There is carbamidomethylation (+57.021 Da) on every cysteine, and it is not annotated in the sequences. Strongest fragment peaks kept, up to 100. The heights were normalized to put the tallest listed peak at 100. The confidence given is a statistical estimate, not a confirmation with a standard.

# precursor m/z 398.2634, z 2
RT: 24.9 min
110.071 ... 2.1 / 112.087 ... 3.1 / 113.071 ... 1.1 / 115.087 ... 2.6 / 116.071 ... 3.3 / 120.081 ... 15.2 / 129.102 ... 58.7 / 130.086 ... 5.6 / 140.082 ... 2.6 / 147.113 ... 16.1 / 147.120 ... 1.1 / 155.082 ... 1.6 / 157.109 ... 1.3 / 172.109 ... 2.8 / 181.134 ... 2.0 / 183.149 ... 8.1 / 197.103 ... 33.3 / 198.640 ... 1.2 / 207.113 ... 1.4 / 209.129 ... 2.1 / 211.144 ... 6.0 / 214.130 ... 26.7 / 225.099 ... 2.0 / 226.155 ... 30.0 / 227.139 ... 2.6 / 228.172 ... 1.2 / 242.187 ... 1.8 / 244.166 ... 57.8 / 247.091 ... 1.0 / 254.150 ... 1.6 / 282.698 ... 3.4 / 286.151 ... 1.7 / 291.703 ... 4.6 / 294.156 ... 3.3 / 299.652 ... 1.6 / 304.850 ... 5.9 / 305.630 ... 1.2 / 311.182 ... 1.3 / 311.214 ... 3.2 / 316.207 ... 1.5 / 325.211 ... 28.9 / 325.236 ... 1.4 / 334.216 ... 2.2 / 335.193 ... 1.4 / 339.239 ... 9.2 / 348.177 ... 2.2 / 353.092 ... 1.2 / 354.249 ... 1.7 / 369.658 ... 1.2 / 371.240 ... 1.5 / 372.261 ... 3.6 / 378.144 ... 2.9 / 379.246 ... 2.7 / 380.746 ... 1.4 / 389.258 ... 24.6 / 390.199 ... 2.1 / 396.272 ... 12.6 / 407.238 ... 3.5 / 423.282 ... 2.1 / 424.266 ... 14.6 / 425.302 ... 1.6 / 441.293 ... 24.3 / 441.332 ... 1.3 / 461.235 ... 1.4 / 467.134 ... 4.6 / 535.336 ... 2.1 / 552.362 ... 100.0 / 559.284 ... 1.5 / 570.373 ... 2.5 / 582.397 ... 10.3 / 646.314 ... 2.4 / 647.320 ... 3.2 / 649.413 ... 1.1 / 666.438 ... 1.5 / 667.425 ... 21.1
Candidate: GRPIKPK
Posterior probability: 95%
Molecular formula: C36H66N12O8
Error: -0.5 ppm
Bond coverage: 5 of 6
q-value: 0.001
Protein: PhoH-like protein (GQ588_03310, A0A857DGU7)
Stretches of unproven order: G1-R2
Labelled peaks: 112.087 (immonium R-NH3); 129.102 (y1-H2O); 130.086 (y1-NH3); 147.113 (y1); 183.149 (PI-CO internal); 197.103 (b2-NH3); 211.144 (PI internal); 214.130 (b2); 226.155 (y2-H2O); 227.139 (y2-NH3); 242.187 (IK internal); 244.166 (y2); 291.703 (y5^2+); 294.156 (b3-NH3); 311.182 (b3); 316.207 (b6-H2O^2+); 325.211 (b6^2+); 339.239 (PIK internal); 354.249 (y3-H2O); 372.261 (y3); 389.258 (precursor-H2O^2+); 396.272 (a4); 407.238 (b4-NH3); 424.266 (b4); 535.336 (b5-NH3); 552.362 (b5); 582.397 (y5); 649.413 (b6)

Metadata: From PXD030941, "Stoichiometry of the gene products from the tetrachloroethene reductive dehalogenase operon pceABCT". Origin (species): Dehalobacter restrictus. Proteins were proteolysed with trypsin. Fragmentation by HCD; spectra measured on Orbitrap Exploris 480.